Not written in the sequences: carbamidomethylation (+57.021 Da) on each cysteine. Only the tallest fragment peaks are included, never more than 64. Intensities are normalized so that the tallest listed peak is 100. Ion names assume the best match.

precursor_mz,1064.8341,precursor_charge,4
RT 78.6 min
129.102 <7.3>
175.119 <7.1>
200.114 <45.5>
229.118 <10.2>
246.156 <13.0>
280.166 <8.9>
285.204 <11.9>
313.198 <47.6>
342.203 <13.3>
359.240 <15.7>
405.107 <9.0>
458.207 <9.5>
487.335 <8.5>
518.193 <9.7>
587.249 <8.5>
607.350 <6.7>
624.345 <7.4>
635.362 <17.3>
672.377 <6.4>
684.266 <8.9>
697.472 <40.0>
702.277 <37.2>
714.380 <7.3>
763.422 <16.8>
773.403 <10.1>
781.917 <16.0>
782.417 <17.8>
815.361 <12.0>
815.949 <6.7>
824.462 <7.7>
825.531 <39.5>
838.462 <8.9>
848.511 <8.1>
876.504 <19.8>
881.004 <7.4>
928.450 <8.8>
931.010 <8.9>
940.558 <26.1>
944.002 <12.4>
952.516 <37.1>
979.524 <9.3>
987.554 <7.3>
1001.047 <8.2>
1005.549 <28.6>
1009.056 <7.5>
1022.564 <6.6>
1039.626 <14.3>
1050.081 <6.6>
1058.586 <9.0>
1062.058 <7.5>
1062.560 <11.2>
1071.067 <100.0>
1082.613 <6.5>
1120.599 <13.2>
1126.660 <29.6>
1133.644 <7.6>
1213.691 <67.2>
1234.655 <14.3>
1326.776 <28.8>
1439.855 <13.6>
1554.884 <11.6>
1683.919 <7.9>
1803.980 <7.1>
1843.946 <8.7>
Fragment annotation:
ion	m/z
y(1)	175.119
y(2)	246.156
y(3)	359.240
y(4)	487.335
y(6)	697.472
y(7)	825.531
y(8)	940.558
y(9)	1039.626
y(10)	1126.660
y(11)	1213.691
y(11)++	607.350
y(12)	1326.776
y(13)	1439.855
y(14)	1554.884
y(15)	1683.919
y(16)	1843.946
y(19)++	1071.067
y(19)+++	714.380
y(20)++	1120.599
y(22)++	1234.655
b(1)	200.114
b(2)	313.198
b(5)	635.362
b(6)	763.422
b(7)	876.504
b(8)	1005.549
b(9)	1133.644
b(10)++	624.345
b(13)++	781.917
b(14)++	838.462
b(16)++	952.516
b(17)++	1009.056
b(18)++	1058.586
y(19)-H2O++	1062.058
y(19)-NH3++	1062.560
b(11)-NH3++	672.377
b(13)-NH3++	773.403
b(16)-NH3++	944.002
b(18)-NH3++	1050.081
a(2)	285.204
a(7)	848.511
int DL	229.118
int DLI	342.203
int CED	405.107
int PSLC	458.207
int LCED	518.193
int PSLCE	587.249
int PSLCED	702.277
b(13)++ isotope	782.417
Putative peptide: (carb)-RLPPQQIEKNLSDLIDLVPSLCEDLLSSVDQPLKIAR
Match confidence: confident
Modified residues: carbamylation on the N-terminus | Molecular formula: C186H315N51O60S | Bond coverage: 29 of 36 | Species: Homo sapiens | Precursor neutral mass: 4255.307 Da

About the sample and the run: The biological material was derived from Homo sapiens. Sample details: clinical group: histologically normal; time: adult; material: natural killer cells; extract: basic reversed-phase peptide fractionation; method: basic reversed-phase fractionation, LTQ Orbitrap Elite; fraction: 07. Digestion protease: trypsin. Spectra were acquired by HCD fragmentation.